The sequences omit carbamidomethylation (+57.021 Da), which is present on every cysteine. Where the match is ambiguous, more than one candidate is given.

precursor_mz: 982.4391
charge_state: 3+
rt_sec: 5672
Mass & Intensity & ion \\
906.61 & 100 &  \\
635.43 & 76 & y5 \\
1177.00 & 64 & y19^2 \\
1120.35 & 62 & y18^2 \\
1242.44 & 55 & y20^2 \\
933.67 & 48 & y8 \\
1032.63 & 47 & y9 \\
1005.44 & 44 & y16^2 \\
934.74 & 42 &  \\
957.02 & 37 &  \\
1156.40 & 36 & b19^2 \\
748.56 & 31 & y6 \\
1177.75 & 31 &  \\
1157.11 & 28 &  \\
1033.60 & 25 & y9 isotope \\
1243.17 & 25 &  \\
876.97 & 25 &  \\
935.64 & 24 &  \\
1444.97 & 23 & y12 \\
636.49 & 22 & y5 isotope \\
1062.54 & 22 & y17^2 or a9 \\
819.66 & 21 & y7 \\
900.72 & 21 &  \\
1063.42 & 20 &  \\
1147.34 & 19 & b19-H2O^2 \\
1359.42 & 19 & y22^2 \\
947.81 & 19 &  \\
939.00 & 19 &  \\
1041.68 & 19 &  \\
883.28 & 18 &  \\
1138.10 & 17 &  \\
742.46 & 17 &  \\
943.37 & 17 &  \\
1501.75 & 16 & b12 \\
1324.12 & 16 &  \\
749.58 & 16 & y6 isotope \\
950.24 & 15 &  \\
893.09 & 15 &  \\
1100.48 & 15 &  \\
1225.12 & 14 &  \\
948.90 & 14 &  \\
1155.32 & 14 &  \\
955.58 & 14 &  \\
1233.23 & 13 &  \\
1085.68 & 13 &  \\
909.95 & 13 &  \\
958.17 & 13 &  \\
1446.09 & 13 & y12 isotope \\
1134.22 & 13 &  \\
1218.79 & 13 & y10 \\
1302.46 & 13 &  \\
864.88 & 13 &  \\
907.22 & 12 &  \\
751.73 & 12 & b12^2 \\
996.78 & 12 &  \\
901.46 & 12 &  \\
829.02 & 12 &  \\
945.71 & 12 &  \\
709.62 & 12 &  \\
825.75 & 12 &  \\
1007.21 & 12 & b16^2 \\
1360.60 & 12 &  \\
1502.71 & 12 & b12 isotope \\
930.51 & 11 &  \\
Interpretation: LDAYMLDDDTYFPEWVNALPYSIR and a calcium ion in place of two protons (+37.947 Da), position not fixed by the fragments (fairly confident)
Protein match: Uncharacterized protein (Tb07.28B13.550, Q57WG6) | Protein positions: 189-212 | Observed mass: 2944.295 Da

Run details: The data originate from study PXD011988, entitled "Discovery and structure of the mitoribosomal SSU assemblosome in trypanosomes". Sample organism: Trypanosoma brucei brucei TREU927. Sample conditions: strain: TREU927; material: affinity-purified mitoribosomal small subunit assembly intermediate. Digestion: trypsin. Spectra from LTQ Orbitrap Elite. Fragment masses are of low resolution, good to about 0.5 m/z.